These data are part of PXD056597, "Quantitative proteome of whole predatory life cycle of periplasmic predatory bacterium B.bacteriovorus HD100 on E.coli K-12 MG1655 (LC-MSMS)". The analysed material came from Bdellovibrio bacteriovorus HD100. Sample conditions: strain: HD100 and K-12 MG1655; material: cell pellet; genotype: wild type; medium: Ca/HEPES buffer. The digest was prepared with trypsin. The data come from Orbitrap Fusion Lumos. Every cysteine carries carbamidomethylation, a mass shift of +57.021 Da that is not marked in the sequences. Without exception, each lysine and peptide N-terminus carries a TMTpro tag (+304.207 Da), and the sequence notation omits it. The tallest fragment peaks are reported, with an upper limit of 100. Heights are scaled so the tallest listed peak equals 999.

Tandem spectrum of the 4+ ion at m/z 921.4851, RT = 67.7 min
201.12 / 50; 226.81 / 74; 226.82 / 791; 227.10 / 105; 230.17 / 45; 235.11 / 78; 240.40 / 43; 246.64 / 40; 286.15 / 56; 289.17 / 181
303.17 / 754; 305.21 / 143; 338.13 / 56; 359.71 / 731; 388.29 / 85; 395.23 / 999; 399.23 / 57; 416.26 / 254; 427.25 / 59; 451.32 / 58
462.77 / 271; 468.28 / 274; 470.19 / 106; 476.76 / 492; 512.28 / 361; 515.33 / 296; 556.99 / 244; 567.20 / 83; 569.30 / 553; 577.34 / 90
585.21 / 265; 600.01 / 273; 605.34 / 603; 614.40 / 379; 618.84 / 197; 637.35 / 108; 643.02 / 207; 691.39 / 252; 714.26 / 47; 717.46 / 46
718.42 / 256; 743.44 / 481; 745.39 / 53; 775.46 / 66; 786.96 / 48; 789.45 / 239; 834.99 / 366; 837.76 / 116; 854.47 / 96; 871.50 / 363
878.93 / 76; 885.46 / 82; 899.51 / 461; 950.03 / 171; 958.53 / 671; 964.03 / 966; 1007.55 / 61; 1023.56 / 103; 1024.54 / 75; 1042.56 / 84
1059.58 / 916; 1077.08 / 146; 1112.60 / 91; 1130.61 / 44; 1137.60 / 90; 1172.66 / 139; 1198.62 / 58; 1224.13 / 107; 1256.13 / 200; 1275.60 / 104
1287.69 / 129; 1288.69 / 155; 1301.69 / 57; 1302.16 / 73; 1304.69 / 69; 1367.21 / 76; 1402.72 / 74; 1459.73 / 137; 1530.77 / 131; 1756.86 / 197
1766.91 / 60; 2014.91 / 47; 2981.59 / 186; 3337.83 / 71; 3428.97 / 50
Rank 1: YHLAYANVKEEPEAGDDITSQEVVLGAR - near certain
Mods: only the fixed ones
Formula: C150[13C]14H258N38[15N]4O53
Calculated monoisotopic mass: 3681.9135 Da
Precursor error: -0.6 ppm
Share of listed intensity explained: 78%
Cleavages seen: 23 of 27
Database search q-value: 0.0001
Species: Bdellovibrio bacteriovorus
Observed mass: 3681.911 Da
Residues whose order the peaks leave open: P12-E13, L25-R28
Identified fragments: internal-EP at 227.10, internal-AY at 235.11, y3-NH3 at 286.15, cleaved tag at 305.21, b3^2+ at 359.71, b4^2+ at 395.23, y4-NH3 at 399.23, y4 at 416.26, y8-H2O^2+ at 427.25, b1 at 468.28, internal-PEAGD at 470.19, b5^2+ at 476.76, b6^2+ at 512.28, y5 at 515.33, b9^3+ at 556.99, b7^2+ at 569.30, a2 at 577.34, internal-PEAGDD at 585.21, b10^3+ at 600.01, b2 at 605.34, y6 at 614.40, b8^2+ at 618.84, b11^3+ at 643.02, internal-KEE at 691.39, internal-ANVK at 717.46, b3 at 718.42, y7 at 743.44, internal-NVKE at 775.46, b4 at 789.45, b9^2+ at 834.99, b17^3+ at 837.76, y8-NH3 at 854.47, y8 at 871.50, y17^2+ at 878.93, b10^2+ at 899.51, y9 at 958.53, b11^2+ at 964.03, b6 at 1023.56, y10-NH3 at 1042.56, y10 at 1059.58, b13^2+ at 1077.08, b14^2+ at 1112.60, b7 at 1137.60, y11 at 1172.66, b16^2+ at 1198.62, y20^2+ at 1224.13, b17^2+ at 1256.13, y12 at 1287.69, y12 M+1 at 1288.69, y13 at 1402.72, y14 at 1459.73, y15 at 1530.77, y17 at 1756.86